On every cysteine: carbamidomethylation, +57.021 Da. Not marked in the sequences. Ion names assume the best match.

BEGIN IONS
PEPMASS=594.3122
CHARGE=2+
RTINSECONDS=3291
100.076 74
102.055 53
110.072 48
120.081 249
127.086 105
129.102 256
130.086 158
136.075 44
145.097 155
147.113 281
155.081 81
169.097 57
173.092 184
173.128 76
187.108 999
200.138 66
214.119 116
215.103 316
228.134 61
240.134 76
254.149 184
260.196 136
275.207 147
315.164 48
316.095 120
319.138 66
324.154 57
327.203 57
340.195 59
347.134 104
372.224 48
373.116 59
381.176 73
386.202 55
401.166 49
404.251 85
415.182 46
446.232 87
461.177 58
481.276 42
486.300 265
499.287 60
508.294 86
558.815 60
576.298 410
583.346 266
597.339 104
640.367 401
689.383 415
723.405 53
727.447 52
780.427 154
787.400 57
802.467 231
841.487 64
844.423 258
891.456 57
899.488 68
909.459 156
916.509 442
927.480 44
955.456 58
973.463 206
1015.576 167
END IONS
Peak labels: y1 at 147.113, y2 at 275.207, y4 at 486.300, y6 at 727.447, y7 at 841.487, b3 at 347.134, b4 at 461.177, y1-18 at 129.102, y1-17 at 130.086, y3-17 at 372.224, y5-17 at 597.339, a3 at 319.138, F immonium at 120.081
Proposed peptides:
* (+27.99)-GNFNIQPNKK	strong, 85%
* anything else	very weak, 15%
Modifications: formylation on the N-terminus
Molecular formula: C52H82N16O16
Theoretical neutral mass: 1186.6095 Da
Bond coverage: 5 of 9
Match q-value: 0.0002
Order not shown by the fragments: G1-F3, I5-Q6, P7-N8

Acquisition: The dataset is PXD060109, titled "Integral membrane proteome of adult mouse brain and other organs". The specimen is from Mus musculus. Sample conditions: genotype: wild type; material: skeletal muscle; extract: integral membrane fraction (carbonate-extracted); time: adult. The sample was digested using trypsin.